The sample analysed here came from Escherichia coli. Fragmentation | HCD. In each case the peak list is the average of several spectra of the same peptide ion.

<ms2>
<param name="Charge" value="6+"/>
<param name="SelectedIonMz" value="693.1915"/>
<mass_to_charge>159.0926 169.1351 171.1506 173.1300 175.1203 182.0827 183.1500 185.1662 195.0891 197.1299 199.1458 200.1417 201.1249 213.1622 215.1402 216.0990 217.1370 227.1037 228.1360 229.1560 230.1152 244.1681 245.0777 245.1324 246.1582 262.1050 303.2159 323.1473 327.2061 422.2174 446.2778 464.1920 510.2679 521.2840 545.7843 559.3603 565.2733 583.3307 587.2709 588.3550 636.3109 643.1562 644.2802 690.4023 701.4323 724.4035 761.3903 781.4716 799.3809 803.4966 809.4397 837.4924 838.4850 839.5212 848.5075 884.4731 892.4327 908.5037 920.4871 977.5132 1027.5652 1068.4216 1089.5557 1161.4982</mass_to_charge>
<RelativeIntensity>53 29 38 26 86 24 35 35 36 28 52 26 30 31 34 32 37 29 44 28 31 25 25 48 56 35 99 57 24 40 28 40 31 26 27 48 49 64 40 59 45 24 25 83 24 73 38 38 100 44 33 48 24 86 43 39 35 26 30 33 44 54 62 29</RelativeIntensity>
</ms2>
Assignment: GHQVVASSSLVPHN[Deamidated]DPTLLFTNAGMNQFKDVFLGLDKR (confidence 0.45) / GHQVVASSSLVPHNDPTLLFTN[Deamidated]AGMNQFKDVFLGLDKR (confidence 0.40) / GHQVVASSSLVPHNDPTLLFTNAGMN[Deamidated]QFKDVFLGLDKR (confidence 0.05)
The doubt is over which residue is modified.
Taxon: Escherichia coli
Assigned peaks, taking the likeliest candidate:
  175.1203 y1
  195.0891 b2
  262.1050 internal SSS
  303.2159 y2
  323.1473 b3
  327.2061 internal QVV
  422.2174 b4
  521.2840 b5
  588.3550 y5
  701.4323 y6
  724.4035 y12-H2O^2
  848.5075 y7
  884.4731 y15^2
  977.5132 b19^2